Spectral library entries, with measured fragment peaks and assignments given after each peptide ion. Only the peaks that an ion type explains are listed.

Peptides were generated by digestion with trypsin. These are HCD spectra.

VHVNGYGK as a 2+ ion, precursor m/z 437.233
110.072[100] [immonium H]
129.103[66] [y1-18]
130.087[33] [y1-17]
136.076[17] [immonium Y]
147.113[38] [y1]
186.124[11] [y2-18]
204.135[34] [y2]
209.140[42] [a2]
237.135[89] [b2]
271.141[11] [internal VNG]
335.135[7] [internal NGY]
336.203[12] [b3]
367.198[10] [y3]
387.699[41] [y7^2]
406.209[7] [y4-18]
424.220[19] [y4]
521.234[7] [y5-17]
538.263[35] [y5]
620.307[7] [y6-17]
637.331[52] [y6]
774.390[8] [y7]
Est. probability: 0.99